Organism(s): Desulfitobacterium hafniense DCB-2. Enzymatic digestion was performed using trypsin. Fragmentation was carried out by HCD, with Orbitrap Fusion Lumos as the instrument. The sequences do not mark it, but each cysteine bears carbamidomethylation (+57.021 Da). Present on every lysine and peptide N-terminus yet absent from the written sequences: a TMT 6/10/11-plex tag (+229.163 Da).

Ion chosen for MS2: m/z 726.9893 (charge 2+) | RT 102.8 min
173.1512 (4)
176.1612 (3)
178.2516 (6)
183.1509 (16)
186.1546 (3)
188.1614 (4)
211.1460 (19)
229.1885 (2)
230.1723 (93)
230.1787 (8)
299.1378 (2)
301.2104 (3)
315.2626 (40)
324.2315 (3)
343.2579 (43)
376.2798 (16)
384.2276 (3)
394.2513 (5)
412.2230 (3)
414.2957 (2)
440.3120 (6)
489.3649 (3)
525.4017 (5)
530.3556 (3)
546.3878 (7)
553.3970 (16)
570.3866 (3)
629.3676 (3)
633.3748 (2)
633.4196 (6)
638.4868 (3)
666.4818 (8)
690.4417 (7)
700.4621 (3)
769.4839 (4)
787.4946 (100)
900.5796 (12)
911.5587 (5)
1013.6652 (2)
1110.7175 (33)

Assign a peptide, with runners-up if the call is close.
IPIIPGSGLK [99%]

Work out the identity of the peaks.
- y6, 787.4946
- whole tag, 230.1723
- b1, 343.2579
- a1, 315.2626
- y9, 1110.7175
- PI internal, 211.1460
- y1, 376.2798
- PI-CO internal, 183.1509
- b3, 553.3970
- y7, 900.5796
- b4, 666.4818
- y5, 690.4417
- y3, 546.3878
- b2, 440.3120
- y4, 633.4196
- y6 2+, 394.2513
- a3, 525.4017
- y6-H2O, 769.4839
- a4, 638.4868
- PII internal, 324.2315
- y2, 489.3649
- PGSGL internal, 412.2230
- y8, 1013.6652
- PGSG internal, 299.1378

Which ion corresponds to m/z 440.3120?
For m/z 440.3120, the assignment is b2: the first 2 residues (IP), charge 1+.

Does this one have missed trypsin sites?
Count: 0.

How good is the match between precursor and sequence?
Theory gives m/z 726.9813; the error is then +10.9 ppm.